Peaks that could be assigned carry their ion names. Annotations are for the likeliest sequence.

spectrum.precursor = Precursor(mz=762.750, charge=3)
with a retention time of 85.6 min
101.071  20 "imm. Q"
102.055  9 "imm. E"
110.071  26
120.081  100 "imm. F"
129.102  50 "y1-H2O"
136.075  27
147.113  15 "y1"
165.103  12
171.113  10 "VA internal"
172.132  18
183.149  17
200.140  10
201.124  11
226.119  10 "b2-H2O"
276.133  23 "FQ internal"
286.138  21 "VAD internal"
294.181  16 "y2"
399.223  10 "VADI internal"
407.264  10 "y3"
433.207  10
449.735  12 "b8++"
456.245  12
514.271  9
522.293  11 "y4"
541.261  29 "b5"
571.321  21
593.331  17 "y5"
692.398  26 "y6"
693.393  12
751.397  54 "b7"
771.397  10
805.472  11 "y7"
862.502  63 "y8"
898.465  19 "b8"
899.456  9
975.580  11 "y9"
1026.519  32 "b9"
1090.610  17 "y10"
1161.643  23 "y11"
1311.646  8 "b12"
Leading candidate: KDPEAPIFQVADIGIVADLFK
P(correct): 99%
Intensity explained: 76% | Backbone bonds with an ion: 15 of 20 | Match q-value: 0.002 | Organism: Drosophila melanogaster | Termini: one end was not made by the enzyme

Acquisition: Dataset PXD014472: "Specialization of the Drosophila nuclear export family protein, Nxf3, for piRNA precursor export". Sample origin: Drosophila melanogaster. Conditions of this sample: strain: w1118; material: ovary; genotype: wild type (control); time: 3-5 days old; treatment: Nxf3 immunoprecipitation; extract: anti-Nxf3 immunoprecipitate, on-bead trypsin digest. The peptides come from proteins digested with trypsin. Note that the data were acquired on Q Exactive HF with HCD fragmentation.